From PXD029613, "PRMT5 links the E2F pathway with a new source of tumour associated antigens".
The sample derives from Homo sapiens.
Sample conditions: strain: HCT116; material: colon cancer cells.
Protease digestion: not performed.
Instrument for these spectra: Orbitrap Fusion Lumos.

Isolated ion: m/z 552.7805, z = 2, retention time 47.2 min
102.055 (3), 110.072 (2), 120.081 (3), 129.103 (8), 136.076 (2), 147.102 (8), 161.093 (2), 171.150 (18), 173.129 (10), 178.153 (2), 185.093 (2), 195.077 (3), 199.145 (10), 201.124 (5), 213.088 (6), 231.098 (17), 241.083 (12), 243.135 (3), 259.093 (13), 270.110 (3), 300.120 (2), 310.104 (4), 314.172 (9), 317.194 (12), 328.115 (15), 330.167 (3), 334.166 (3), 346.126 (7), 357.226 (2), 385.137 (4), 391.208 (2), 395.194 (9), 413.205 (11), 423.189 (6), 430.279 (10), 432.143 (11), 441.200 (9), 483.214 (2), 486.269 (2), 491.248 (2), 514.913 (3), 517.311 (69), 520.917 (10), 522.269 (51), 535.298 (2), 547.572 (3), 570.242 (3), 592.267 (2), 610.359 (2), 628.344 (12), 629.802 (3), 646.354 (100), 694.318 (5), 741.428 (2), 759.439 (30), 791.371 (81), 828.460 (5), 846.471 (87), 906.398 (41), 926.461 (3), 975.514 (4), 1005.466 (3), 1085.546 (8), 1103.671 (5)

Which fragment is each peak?
161.09 -> y2, 317.19 -> y3, 430.28 -> y4, 517.31 -> y5, 646.35 -> y6, 759.44 -> y7, 846.47 -> y8, 975.51 -> y9, 259.09 -> b2, 346.13 -> b3, 628.34 -> y6-H2O, 741.43 -> y7-H2O, 828.46 -> y8-H2O, 241.08 -> b2-H2O, 328.12 -> b3-H2O, 441.20 -> b4-H2O, 570.24 -> b5-H2O, 926.46 -> b8-H2O, 102.06 -> a1, 231.10 -> a2, 173.13 -> SL-CO internal, 201.12 -> SL internal, 243.14 -> LE internal, 330.17 -> ESL internal, 357.23 -> SIR internal, 486.27 -> ESIR internal

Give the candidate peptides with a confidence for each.
1) EESLESIRAA (confidence 99%)

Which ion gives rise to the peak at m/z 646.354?
Ion y6 is the peak at m/z 646.354: the last 6 residues (ESIRAA), charge 1+.